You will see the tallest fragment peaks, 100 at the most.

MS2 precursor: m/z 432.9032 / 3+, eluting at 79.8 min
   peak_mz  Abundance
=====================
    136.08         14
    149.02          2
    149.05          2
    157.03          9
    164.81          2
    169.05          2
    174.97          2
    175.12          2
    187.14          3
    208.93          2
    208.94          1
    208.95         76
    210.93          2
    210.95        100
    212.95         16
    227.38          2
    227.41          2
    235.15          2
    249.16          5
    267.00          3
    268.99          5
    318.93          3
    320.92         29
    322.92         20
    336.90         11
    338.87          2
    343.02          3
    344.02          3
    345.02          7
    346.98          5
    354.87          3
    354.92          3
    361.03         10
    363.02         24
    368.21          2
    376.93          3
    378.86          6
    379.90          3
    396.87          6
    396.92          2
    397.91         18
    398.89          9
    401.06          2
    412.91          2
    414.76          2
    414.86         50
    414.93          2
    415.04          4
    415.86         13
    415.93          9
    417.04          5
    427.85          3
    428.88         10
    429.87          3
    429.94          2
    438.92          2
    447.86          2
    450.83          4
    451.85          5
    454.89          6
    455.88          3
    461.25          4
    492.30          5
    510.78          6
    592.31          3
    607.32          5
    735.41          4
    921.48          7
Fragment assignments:
| m/z | ion |
|---|---|
| 175.12 | y1 +R |
| 492.30 | y4 +FGL |
| 607.32 | y5 +D |
| 735.41 | y6 +K |
| 368.21 | y6++ |
| 921.48 | y8 +GE |
| 461.25 | y8++ |
| 510.78 | y9++ +V |
| 592.31 | y10++ +Y |
| 249.16 | a2 |
| 136.08 | Imm-Y |
Match: IYVGEKDFGLR - strong
Theoretical neutral mass: 1295.6874 Da
Share of listed intensity explained: 10%
Bonds covered: 7 of 10
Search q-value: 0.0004
Protein match: Peptidase, U32 family protein (SPD_0704, A0A0H2ZPN6)
Taxon: Streptococcus pneumoniae
Neutral mass: 1295.688 Da
Residues the ladder does not order: G4-E5, F8-L10

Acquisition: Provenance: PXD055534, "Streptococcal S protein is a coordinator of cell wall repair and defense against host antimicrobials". organism=Streptococcus pneumoniae D39. Cells grown in C+Y to OD600 0.2, detergent lysis and sonication, GFP-Trap pull-down; on-bead miST digestion (deoxycholate, chloroacetamide, Trypsin/LysC), SCX desalting; LC-MS/MS on Orbitrap Exploris 480. Conditions of this sample: strain: D39; material: cell lysate; medium: C+Y medium; time: exponential phase (OD600 0.2); extract: GFP-Trap pull-down. The proteins had been digested by trypsin. The instrument used was Orbitrap Exploris 480.